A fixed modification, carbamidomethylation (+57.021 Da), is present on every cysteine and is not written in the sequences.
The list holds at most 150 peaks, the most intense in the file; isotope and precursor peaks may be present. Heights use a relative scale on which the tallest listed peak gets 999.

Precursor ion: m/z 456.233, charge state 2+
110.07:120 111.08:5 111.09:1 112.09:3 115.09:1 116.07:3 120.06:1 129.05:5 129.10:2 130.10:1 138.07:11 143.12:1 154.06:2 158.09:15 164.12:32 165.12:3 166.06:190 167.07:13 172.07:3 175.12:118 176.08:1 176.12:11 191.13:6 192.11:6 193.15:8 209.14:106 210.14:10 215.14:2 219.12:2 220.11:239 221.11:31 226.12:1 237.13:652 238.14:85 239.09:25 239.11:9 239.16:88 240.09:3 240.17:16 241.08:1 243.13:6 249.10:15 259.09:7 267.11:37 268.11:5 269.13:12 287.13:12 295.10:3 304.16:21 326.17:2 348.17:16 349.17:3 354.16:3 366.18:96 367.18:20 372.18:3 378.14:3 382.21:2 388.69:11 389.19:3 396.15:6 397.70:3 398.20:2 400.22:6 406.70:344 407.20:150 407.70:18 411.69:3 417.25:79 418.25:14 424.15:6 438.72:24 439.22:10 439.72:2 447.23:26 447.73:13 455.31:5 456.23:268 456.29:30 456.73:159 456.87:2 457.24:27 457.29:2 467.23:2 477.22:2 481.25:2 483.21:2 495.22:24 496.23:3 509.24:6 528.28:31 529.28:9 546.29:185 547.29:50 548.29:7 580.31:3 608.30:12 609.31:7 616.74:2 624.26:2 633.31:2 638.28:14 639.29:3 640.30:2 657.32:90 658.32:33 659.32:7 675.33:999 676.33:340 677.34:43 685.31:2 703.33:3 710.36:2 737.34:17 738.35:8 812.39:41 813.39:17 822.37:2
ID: VHEEIER
Confidence in the match: high, 99%
Mods: none
Chemical formula: C38H62N12O14
Monoisotopic mass: 910.4508 Da
Explained intensity: 84%
Bonds covered: 6 of 6
Protein match: Cytochrome P450 2U1 (CYP2U1, Q7Z449)
Protein's organism: Homo sapiens
Neutral mass: 910.451 Da
Order not fixed by the main ion series: none
Marked peaks:
- y1, 175.12
- y2, 304.16
- y3, 417.25
- y4, 546.29
- y5, 675.33
- y6, 812.39
- y6++, 406.70
- b2, 237.13
- b3, 366.18
- b4, 495.22
- b5, 608.30
- b6, 737.34
- y1-NH3, 158.09
- y2-NH3, 287.13
- y3-NH3, 400.22
- y4-H2O, 528.28
- y5-H2O, 657.32
- y6-H2O++, 397.70
- b2-H2O, 219.12
- b3-H2O, 348.17
- a2, 209.14
- a5, 580.31
- precursor-H2O++, 447.23
- precursor++, 456.23
- internal EI-CO, 215.14
- internal HE-CO, 239.11
- internal EE-H2O, 241.08
- internal EI, 243.13
- internal HE-H2O, 249.10
- internal EE, 259.09
- internal HE, 267.11
- internal EEI-H2O, 354.16
- internal EEI, 372.18
- internal HEE-H2O, 378.14
- internal HEE, 396.15
- internal HEEI, 509.24
- imm. H, 110.07
- imm. R-NH3, 112.09
- imm. H isotope, 111.08
- y1 isotope, 176.12
- a2 isotope, 210.14
- b2 isotope, 238.14
- internal HE isotope, 268.11
- b3-H2O isotope, 349.17
- b3 isotope, 367.18
- y6-H2O++ isotope, 398.20
- y6++ isotope, 407.20
- y6++ 2nd isotope, 407.70
- y3 isotope, 418.25
- precursor-H2O++ isotope, 447.73
- precursor++ isotope, 456.73
- precursor++ 2nd isotope, 457.24
- b4 isotope, 496.23
- y4-H2O isotope, 529.28
- y4 isotope, 547.29
- y4 2nd isotope, 548.29
- b5 isotope, 609.31
- y5-H2O isotope, 658.32
- y5-H2O 2nd isotope, 659.32
- y5 isotope, 676.33
- y5 2nd isotope, 677.34
- b6 isotope, 738.35
- y6 isotope, 813.39

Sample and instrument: The sample was obtained from Homo sapiens. Protein digestion was performed with trypsin. The method of fragmentation was HCD.